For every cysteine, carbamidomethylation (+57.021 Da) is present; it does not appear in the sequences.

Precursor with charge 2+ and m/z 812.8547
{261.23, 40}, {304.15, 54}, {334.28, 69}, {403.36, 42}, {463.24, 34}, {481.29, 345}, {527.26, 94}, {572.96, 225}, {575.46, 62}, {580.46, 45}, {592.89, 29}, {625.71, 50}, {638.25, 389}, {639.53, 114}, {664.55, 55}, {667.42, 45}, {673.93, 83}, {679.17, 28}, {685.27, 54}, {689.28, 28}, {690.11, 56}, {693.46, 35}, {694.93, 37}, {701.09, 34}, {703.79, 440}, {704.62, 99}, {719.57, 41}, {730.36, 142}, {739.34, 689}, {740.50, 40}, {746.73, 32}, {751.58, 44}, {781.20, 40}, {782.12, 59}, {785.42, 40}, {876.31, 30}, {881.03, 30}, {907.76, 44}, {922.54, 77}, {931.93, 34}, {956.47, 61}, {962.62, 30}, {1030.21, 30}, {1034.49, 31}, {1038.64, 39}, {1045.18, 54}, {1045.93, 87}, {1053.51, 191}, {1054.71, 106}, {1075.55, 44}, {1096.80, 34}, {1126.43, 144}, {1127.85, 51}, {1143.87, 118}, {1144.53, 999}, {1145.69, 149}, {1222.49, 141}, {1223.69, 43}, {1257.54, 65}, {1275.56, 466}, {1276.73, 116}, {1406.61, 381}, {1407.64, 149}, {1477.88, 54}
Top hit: TMAVGDGANDLVMMAE - 99%
Chemical formula: C65H109N17O25S3; Calculated monoisotopic mass: 1623.6943 Da; Precursor mass error: +0.4 ppm; Matched intensity: 45%; Bonds covered: 10 of 15; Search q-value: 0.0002; From protein: Probable phosphoserine phosphatase (SPBC3H7.07c, O74382); Position in protein: 235-250; Observed mass: 1623.695 Da
Peaks accounted for: [(481.29, "y4"), (580.46, "y5"), (693.46, "y6"), (922.54, "y8"), (1222.49, "y12"), (304.15, "b3"), (403.36, "b4"), (575.46, "b6"), (1144.53, "b12"), (1275.56, "b13"), (1406.61, "b14"), (1477.88, "b15"), (463.24, "y4-H2O"), (685.27, "b8-H2O"), (1126.43, "b12-H2O"), (1257.54, "b13-H2O"), (1145.69, "b12 M+1"), (1276.73, "b13 M+1"), (1407.64, "b14 M+1")]

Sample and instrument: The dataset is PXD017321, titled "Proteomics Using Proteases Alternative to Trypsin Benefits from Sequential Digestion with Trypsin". Derived from Schizosaccharomyces pombe OY26. Sample details: strain: oy26; material: whole cell lysate; extract: in-gel digest with GluC. The digestion used Glu-C. Spectra were recorded on LTQ Orbitrap Elite using CID fragmentation. The fragment scans are low resolution (about ±0.5 m/z).